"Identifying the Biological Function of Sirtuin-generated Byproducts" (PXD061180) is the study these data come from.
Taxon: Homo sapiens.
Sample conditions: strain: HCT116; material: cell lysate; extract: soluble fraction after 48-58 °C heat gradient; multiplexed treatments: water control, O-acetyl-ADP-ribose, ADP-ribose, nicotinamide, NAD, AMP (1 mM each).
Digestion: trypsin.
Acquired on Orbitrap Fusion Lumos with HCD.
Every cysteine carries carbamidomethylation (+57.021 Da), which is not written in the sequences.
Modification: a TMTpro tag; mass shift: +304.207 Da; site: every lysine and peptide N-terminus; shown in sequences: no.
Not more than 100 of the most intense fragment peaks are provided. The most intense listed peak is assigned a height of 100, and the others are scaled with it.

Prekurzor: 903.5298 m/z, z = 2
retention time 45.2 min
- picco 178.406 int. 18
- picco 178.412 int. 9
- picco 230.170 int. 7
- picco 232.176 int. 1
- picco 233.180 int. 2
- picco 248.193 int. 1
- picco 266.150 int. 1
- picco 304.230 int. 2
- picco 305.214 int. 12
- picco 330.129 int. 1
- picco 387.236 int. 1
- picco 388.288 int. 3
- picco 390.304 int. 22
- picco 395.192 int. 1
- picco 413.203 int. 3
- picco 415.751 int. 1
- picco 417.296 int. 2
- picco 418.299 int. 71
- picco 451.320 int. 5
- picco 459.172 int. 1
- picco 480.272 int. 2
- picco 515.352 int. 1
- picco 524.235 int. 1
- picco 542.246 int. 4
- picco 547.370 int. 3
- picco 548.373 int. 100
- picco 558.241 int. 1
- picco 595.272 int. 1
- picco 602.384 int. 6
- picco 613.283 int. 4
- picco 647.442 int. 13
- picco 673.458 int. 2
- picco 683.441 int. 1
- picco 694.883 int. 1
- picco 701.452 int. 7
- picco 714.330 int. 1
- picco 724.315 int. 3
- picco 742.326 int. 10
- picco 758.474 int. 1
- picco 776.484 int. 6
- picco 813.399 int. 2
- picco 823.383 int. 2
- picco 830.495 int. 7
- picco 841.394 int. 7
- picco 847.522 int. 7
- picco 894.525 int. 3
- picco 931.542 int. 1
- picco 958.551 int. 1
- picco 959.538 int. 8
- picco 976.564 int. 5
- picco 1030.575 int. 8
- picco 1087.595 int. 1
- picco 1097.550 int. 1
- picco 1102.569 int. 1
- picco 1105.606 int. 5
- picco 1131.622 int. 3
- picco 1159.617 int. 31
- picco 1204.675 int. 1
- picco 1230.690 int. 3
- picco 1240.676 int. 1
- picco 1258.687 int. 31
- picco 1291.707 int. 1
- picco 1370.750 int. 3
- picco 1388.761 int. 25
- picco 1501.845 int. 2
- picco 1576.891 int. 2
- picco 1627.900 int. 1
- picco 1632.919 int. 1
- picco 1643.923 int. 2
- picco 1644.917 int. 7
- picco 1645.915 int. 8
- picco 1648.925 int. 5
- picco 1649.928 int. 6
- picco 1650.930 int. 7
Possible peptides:
#1 LPSVEEAEVPK - 99%
Modified residues: only the fixed ones; Molecular formula: C69[13C]14H138N14[15N]4O25; Backbone bonds with an ion: 10 of 10; Protein match: Ladinin-1 (LAD1, O00515); Protein's organism: Homo sapiens; Observed mass: 1805.045 Da; Residues whose order the peaks leave open: none
What each peak is:
548.37 → y2
418.30 → b1
1258.69 → b9
1159.62 → b8
1388.76 → y10
390.30 → a1
647.44 → y3
305.21 → cleaved tag
1030.58 → b7
959.54 → b6
830.50 → b5
701.45 → b4
847.52 → y5
602.38 → b3
776.48 → y4
451.32 → y1
1105.61 → y7
976.56 → y6
613.28 → internal PSVEEA
542.25 → internal PSVEE
413.20 → internal PSVE
894.53 → precursor-H2O++
1230.69 → a9
1131.62 → a8
1370.75 → y10-H2O
673.46 → a4
480.27 → y6-NH3++
683.44 → b4-H2O
1291.71 → y9
415.75 → y5-NH3++
1204.68 → y8
459.17 → internal EEAE
758.47 → y4-H2O
1087.60 → y7-H2O
330.13 → internal EEA
958.55 → y6-H2O
1240.68 → b9-H2O
931.54 → a6
694.88 → y10++
515.35 → b2